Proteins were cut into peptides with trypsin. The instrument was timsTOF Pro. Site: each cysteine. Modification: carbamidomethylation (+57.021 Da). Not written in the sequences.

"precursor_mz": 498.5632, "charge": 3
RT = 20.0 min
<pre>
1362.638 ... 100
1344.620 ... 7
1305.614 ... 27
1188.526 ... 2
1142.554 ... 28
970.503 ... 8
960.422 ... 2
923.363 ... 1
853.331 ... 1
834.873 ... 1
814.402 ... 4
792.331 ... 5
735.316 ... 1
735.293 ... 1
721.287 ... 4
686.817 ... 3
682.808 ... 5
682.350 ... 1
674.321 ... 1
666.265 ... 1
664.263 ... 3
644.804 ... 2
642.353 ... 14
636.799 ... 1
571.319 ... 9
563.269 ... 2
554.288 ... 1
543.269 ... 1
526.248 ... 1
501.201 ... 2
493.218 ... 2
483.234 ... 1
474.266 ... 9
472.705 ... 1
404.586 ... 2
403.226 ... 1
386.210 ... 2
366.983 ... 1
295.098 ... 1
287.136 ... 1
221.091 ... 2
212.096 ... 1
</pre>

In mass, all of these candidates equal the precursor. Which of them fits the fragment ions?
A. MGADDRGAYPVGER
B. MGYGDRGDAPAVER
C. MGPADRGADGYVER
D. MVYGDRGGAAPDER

Option B: MGYGDRGDAPAVER. How many b and y ions does each candidate match? 2 for A, 11 for B, 3 for C and 1 for D.

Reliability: 0.99
Marked peaks:
221.09: int(GY)
287.14: y(2)-17
403.23: y(3)
474.27: y(4)
543.27: y(10)^2
554.29: y(5)-17
563.27: y(11)-17^2
571.32: y(5)
642.35: y(6)
814.40: y(8)
923.36: b(9)
970.50: y(9)
1142.55: y(11)
1305.61: y(12)
1344.62: y(13)-18
1362.64: y(13)